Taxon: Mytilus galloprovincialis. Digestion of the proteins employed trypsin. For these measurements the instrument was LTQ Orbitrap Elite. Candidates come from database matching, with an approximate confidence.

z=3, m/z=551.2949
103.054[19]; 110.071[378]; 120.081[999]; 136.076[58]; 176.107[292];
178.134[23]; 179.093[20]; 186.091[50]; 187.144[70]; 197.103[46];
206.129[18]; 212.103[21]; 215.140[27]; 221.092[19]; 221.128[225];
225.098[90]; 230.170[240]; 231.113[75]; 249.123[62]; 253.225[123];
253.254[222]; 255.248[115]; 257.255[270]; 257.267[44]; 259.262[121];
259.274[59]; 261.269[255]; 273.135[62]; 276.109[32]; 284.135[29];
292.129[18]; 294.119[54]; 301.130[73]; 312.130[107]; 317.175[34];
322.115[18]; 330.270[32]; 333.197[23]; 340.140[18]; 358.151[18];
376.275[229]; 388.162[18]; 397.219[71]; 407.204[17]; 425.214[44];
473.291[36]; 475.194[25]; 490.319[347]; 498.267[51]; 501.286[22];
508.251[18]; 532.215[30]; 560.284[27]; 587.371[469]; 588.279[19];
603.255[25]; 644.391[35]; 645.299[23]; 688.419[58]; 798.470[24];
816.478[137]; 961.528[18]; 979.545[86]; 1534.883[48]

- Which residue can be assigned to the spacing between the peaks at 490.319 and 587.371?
  Taking the difference yields 97.052, in agreement with proline (P), residue mass 97.053.

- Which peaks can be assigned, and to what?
  110.07: immonium H | 120.08: immonium F | 136.08: immonium Y | 187.14: internal TL-CO | 197.10: internal SH-CO | 212.10: internal PN | 215.14: internal TL | 221.09: internal YG | 221.13: a2+ | 225.10: internal SH | 230.17: whole tag | 231.11: b2-H2O+ | 249.12: b2+ | 273.14: internal HY-CO | 292.13: internal YGA | 294.12: internal SSH-H2O | 301.13: internal HY | 312.13: internal SSH | 358.15: internal HYG | 376.28: y1+ | 388.16: internal SHY | 425.21: internal LSSH | 473.29: y2-NH3+ | 475.19: internal SSHY | 490.32: y2+ | 587.37: y3+ | 688.42: y4+ | 798.47: y6-H2O+ | 816.48: y6+ | 961.53: y7-H2O+ | 979.55: y7+

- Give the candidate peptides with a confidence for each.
  * FTLSSHYGATPNK(+229.16): very high

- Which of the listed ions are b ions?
  b2.

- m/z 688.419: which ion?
  Identity of m/z 688.419: y4+ - the last 4 residues (TPNK), charge 1+.

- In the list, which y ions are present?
  y1, y2, y3, y4, y6 and y7.